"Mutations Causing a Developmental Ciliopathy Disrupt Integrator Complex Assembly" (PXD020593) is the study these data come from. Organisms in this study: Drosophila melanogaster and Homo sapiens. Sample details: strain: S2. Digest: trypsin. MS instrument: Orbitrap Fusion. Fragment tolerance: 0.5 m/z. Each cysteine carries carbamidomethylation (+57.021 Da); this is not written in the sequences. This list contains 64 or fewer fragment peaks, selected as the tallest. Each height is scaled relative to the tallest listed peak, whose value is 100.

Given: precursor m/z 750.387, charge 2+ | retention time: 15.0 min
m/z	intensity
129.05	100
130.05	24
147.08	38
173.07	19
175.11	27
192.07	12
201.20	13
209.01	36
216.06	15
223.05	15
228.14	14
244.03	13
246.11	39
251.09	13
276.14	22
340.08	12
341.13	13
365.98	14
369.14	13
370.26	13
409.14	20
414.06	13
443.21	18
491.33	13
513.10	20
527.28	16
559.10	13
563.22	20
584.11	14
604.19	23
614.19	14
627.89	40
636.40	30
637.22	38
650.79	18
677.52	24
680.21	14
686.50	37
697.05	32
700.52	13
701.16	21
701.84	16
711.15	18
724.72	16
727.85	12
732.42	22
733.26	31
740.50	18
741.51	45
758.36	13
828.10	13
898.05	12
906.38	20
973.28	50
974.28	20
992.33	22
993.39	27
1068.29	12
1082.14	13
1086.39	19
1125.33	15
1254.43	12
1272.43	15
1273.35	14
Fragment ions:
147.08 → y1 +K
246.11 → y2 +V
758.36 → y6
973.28 → y8 +TN
1086.39 → y9 +L
1272.43 → y10 +W
637.22 → y10++
686.50 → y11++ +V
228.14 → b2 +KV
414.06 → b3 +W
527.28 → b4 +L
1125.33 → b9
1254.43 → b10 +E
129.05 → y1-H2O
604.19 → y5-NH3
992.33 → b8-H2O
993.39 → b8-NH3
627.89 → b10++ or y10-H2O++
741.51 → parent-H2O++
974.28 → y8 isotope
1273.35 → y10 isotope
Best match: KVWLTNHMDEVK
ID confidence: 0.99
Could also be: none in contention
Elemental formula: C67H106N18O19S; Calculated monoisotopic mass: 1498.7602 Da; Explained intensity: 44%; Backbone bonds with an ion: 8 of 11; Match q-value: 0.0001; Observed mass: 1498.759 Da; Stretches of unproven order: T5-N6, H7-D9